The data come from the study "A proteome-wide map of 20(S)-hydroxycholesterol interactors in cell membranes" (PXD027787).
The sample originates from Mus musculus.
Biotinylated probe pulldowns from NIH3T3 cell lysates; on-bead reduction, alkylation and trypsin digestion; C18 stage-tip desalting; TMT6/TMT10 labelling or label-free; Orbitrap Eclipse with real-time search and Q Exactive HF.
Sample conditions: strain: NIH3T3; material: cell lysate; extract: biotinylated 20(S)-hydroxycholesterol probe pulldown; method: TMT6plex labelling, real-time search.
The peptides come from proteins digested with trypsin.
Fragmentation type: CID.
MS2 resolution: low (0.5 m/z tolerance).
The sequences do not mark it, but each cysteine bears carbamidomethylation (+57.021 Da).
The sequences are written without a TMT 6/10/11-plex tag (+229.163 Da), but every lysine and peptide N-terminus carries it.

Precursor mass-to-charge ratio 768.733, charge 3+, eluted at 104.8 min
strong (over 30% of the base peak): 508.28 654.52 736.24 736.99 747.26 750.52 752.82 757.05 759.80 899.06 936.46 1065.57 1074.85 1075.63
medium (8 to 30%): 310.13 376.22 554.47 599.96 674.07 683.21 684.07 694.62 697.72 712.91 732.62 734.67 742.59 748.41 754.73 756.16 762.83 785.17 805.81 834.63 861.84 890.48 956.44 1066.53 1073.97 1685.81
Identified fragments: [(310.13, "y3(2+)"), (734.67, "y4"), (936.46, "y6"), (712.91, "y11(2+)"), (805.81, "y13(2+)"), (899.06, "y15(2+)"), (956.44, "y16(2+)"), (508.28, "b2"), (1685.81, "b14"), (1065.57, "b16(2+)"), (834.63, "b14-18(2+)"), (599.96, "b9(2+) or y15(3+)")]
Shortlist:
  YDSVSVFNGAVSDDSKR, 99%
PTMs: only the fixed ones
Elemental formula: C94[13C]8H160N24[15N]2O34
Monoisotopic mass: 2303.1799 Da
Backbone bonds with an ion: 8 of 16
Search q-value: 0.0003